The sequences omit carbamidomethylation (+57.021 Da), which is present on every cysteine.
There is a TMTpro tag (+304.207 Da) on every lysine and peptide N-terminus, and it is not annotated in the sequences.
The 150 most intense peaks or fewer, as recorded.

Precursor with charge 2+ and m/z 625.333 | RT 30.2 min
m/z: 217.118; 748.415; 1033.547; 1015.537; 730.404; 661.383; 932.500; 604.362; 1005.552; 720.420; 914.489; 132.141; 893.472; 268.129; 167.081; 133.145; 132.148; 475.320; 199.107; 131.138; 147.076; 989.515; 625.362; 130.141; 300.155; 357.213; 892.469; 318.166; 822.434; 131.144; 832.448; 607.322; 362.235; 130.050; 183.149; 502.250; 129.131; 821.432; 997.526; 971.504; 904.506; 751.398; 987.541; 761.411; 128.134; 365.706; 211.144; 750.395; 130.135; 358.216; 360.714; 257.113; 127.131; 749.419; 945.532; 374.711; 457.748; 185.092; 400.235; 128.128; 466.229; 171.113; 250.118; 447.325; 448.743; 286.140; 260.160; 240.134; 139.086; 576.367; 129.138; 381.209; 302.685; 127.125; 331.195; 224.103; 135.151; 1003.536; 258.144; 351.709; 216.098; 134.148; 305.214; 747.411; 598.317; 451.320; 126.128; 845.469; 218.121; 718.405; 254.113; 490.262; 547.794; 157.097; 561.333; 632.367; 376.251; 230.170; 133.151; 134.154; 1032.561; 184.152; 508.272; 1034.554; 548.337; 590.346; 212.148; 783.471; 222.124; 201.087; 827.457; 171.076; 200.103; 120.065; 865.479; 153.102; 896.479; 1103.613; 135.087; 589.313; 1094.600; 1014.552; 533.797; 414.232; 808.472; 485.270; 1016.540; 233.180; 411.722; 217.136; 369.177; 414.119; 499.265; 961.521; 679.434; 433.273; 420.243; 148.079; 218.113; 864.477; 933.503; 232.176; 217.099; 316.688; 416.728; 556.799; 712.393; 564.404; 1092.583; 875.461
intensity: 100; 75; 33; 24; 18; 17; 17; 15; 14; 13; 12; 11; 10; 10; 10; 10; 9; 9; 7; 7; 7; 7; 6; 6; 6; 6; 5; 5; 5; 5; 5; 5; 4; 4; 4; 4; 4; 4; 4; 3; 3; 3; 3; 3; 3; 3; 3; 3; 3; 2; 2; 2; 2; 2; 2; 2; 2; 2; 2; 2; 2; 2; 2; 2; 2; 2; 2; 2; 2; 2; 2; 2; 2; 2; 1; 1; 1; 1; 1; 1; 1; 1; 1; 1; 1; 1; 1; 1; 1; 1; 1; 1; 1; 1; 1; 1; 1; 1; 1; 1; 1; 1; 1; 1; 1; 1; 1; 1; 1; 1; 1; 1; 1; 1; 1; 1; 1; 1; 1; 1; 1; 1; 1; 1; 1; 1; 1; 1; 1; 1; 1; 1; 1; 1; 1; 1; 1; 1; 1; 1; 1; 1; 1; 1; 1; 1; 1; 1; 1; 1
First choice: GLEGSPSTPT
Posterior probability: 99%
Modified residues: only the fixed ones | Share of listed intensity explained: 73% | Bonds covered: 9 of 9 | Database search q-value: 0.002 | From protein: Protein VAC14 homolog (Vac14, Q80WQ2) | Order taken from the database: none
Identified fragments: 120.07 is y1, 217.12 is y2, 318.17 is y3, 502.25 is y5, 362.24 is b1, 475.32 is b2, 604.36 is b3, 661.38 is b4, 748.42 is b5, 845.47 is b6, 932.50 is b7, 1033.55 is b8, 199.11 is y2-H2O, 300.16 is y3-H2O, 730.40 is b5-H2O, 827.46 is b6-H2O, 914.49 is b7-H2O, 1015.54 is b8-H2O, 447.33 is a2, 576.37 is a3, 720.42 is a5, 904.51 is a7, 1005.55 is a8, 157.10 is int. SP-CO, 167.08 is int. SP-H2O, 185.09 is int. SP, 268.13 is int. PST-H2O, 286.14 is int. PST, 305.21 is whole tag, 126.13 is reporter, 127.13 is reporter, 127.13 is reporter, 128.13 is reporter, 128.13 is reporter, 129.13 is reporter, 129.14 is reporter, 130.14 is reporter, 130.14 is reporter, 131.14 is reporter, 131.14 is reporter, 132.14 is reporter, 132.15 is reporter, 133.15 is reporter, 133.15 is reporter, 134.15 is reporter, 134.15 is reporter, 135.15 is reporter, 218.12 is y2 13C, 749.42 is b5 13C, 933.50 is b7 13C, 1016.54 is b8-H2O 13C, 1034.55 is b8 13C

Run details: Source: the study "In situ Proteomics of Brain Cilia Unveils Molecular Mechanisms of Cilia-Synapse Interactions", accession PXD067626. Taxonomy: Mus musculus. Streptavidin bead enrichment of biotinylated proteins, on-bead trypsin digestion, TMTpro labelling, pooling, high-pH reversed-phase fractionation (6 or 12 fractions); nanoLC on Accucore C18 with FAIMS on Orbitrap Exploris 480 or Ascend, HCD MS2. Experimental condition: extract: streptavidin-enriched biotinylated proteins; fraction: fraction 2. The proteins were cleaved with trypsin. The fragmentation method was HCD.